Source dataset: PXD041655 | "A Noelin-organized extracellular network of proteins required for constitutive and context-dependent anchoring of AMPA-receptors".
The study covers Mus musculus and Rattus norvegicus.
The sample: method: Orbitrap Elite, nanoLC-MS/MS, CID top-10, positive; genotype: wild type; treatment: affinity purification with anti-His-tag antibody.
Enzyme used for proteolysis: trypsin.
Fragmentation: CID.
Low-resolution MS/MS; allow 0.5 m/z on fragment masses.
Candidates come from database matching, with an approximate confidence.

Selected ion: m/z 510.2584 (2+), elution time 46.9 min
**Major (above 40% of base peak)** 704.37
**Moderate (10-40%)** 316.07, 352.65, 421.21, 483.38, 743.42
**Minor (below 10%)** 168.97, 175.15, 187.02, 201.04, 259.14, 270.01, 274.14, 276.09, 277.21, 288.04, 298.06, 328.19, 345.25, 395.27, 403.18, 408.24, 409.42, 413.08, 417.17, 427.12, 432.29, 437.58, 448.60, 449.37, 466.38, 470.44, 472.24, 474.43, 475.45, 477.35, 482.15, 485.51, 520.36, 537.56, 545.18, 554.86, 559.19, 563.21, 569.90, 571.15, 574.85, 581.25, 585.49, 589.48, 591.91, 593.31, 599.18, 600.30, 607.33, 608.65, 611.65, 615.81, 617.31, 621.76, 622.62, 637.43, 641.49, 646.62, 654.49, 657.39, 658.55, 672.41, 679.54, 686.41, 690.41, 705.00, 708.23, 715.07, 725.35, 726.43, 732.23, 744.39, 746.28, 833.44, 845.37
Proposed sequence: (+27.99)-SAEPSVFVR
Certainty: 65%
Other contenders: S(+27.99)AEPSVFVR (20%)
These differ only in where the modification sits.
Observed mass: 1018.502 Da
Fragment matches under the best match: 704.37 y6 | 352.65 y6(2+) | 421.21 y3 | 316.07 b3 | 581.25 b6-H2O | 607.33 y5 | 288.04 a3 | 599.18 b6 | 520.36 y4 | 845.37 b8 | 298.06 b3-H2O | 168.97 b2-H2O | 187.02 b2 | 274.14 y2 | 417.17 y7(2+) | 175.15 y1 | 746.28 b7 | 833.44 y7 | 413.08 b4 | 482.15 b5-H2O | 600.30 b6 M+1